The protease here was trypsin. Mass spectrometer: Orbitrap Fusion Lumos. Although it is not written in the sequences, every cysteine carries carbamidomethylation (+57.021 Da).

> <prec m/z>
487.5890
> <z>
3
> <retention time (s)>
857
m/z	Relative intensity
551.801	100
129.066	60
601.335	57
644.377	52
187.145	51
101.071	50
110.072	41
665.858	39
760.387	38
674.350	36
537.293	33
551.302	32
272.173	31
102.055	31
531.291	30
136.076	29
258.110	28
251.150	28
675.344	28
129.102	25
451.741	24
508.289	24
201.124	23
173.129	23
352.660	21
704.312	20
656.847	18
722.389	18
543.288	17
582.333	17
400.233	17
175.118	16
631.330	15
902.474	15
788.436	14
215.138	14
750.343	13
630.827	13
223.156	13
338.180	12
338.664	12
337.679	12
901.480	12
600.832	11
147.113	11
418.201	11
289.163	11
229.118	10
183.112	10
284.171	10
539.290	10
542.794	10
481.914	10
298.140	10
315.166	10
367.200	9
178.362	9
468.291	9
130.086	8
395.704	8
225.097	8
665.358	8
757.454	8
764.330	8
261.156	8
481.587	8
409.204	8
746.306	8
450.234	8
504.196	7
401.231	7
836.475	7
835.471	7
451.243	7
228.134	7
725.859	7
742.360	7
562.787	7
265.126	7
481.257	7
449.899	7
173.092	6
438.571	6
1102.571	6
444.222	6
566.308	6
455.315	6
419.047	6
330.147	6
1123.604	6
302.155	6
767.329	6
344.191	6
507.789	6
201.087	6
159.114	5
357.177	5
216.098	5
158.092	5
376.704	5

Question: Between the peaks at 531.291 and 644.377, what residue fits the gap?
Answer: Spacing 113.086 -> leucine or isoleucine (L/I), residue mass 113.084.

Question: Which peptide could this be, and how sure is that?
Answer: LSHNDHILIENR, probability 0.90

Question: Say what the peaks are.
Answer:
175.118,y1
289.163,y2
418.201,y3
531.291,y4
644.377,y5
757.454,y6
1123.604,y9
630.827,y10++
674.350,y11++
449.899,y11+++
201.124,b2
338.180,b3
704.312,b6
352.660,b6++
409.204,b7++
158.092,y1-NH3
183.112,b2-H2O
173.129,a2
481.587,p-H2O+++
481.914,p-NH3+++
357.177,internal IEN
504.196,internal HNDH
102.055,imm. E
110.072,imm. H
450.234,y11+++ 13C
631.330,y10++ 13C